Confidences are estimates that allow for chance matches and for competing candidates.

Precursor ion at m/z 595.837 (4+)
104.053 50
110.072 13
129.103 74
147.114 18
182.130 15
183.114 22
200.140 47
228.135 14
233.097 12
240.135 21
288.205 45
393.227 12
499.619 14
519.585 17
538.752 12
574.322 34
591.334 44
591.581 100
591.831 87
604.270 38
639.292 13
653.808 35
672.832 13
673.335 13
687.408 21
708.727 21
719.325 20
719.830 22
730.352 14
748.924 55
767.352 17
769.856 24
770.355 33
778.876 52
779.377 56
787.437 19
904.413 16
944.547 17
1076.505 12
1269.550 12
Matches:
1. QKALEEGKPENIVEKIAEGAVK - very likely, 90%
Elemental formula: C104H178N28O35; Intensity explained: 44%; Cleavages seen: 6 of 21; Species: Nitratidesulfovibrio vulgaris; Stretches of unproven order: Q1-K2, A3-K8, P9-V13, E14-K15, A17-V21
Fragment matches:
129.103 y1-H2O
147.114 y1
228.135 int GAV
240.135 b2-NH3
499.619 y14^3
574.322 y6
591.334 precursor-H2O^4
591.581 precursor-NH3^4
591.831 precursor-NH3^4 iso1
687.408 y7
708.727 y20^3
748.924 y14^2
944.547 y9
Probably mixed in: GGMTMVMATHQMDFAR (3+), giving y3 393.227, y5 639.292, y6 767.352, y7 904.413, y9 1076.505

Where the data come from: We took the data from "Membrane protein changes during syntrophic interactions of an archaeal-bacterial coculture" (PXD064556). Species in the dataset: Nitratidesulfovibrio vulgaris str. Hildenborough and Methanococcus maripaludis S2. Sample conditions: material: whole cells; medium: CCMA medium, anaerobic, 37 °C; time: stationary phase. The enzyme used for digestion was trypsin. Mass spectrometer Orbitrap Exploris 480, fragmentation HCD.